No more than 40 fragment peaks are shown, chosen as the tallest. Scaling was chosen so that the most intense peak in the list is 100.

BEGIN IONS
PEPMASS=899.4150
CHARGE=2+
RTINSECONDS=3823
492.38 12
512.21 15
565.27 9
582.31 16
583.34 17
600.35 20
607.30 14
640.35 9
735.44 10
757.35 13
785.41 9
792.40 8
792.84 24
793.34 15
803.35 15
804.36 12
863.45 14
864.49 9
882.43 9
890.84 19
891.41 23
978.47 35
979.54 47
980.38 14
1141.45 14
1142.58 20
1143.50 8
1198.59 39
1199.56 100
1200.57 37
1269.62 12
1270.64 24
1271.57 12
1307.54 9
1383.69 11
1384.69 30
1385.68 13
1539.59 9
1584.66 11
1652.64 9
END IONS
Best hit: TLAENAGYDQQDTMIK
Conf.: high
Close rivals: n/a
Elemental formula: C75H120N20O29S
Calculated monoisotopic mass: 1796.8251 Da
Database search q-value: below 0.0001
Protein: T-complex protein 1 subunit zeta (AB1Y20_017140, A0AB34I864)
Protein's organism: Prymnesium parvum
Order not shown by the fragments: T1-L2, A3-E4, T13-K16
Peaks accounted for:
y(4) 492.38
b(5)-NH3 512.21
b(6)-H2O 582.31
b(6)-NH3 583.34
b(6) 600.35
y(5) 607.30
b(7)-NH3 640.35
y(6) 735.44
y(14)^2+ 792.84
b(8)-NH3 803.35
y(7) 863.45
y(7) 13C 864.49
y(8) 978.47
y(9) 1141.45
y(10) 1198.59
y(11) 1269.62
y(12) 1383.69

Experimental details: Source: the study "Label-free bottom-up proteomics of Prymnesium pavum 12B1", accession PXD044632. Sample: Prymnesium parvum. Proteins were proteolysed with trypsin. Instrument and fragmentation method: Orbitrap Fusion, CID. Low-resolution MS/MS; allow 0.5 m/z on fragment masses.